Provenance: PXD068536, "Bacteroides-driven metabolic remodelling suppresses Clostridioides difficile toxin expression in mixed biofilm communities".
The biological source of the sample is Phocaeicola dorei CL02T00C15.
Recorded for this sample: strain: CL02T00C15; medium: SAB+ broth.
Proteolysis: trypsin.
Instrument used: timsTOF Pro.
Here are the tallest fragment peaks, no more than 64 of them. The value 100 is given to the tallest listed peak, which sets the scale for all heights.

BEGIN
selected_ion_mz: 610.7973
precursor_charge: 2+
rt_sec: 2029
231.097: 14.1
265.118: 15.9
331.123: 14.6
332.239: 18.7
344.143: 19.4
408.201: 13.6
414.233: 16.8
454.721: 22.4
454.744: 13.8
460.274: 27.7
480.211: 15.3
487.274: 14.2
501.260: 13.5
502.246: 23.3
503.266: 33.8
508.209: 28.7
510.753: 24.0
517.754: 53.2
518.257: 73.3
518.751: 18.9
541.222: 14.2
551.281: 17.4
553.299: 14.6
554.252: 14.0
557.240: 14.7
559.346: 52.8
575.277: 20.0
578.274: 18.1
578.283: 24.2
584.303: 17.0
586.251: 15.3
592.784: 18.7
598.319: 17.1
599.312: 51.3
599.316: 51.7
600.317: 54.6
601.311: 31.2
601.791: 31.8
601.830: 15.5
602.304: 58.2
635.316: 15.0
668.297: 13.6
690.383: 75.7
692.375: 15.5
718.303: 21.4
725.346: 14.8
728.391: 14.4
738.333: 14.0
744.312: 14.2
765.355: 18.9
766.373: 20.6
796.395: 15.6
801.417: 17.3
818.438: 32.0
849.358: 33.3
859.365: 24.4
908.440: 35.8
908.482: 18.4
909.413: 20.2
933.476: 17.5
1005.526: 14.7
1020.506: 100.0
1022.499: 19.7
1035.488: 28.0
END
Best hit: AESDQMVEALK
Reliability: 99%
PTMs: none | Formula: C50H85N13O20S | Theoretical neutral mass: 1219.5755 Da | Precursor mass error: +3.8 ppm | Explained intensity: 27% | Bonds covered: 7 of 10 | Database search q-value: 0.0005 | Precursor neutral mass: 1219.580 Da | Residues the ladder does not order: E8-K11
Ions assigned:
460.274: y4
559.346: y5
690.383: y6
818.438: y7
933.476: y8
1020.506: y9
510.753: y9^2
575.277: y10^2
801.417: y7-NH3
502.246: y9-NH3^2
601.791: prec-H2O^2
331.123: int SDQ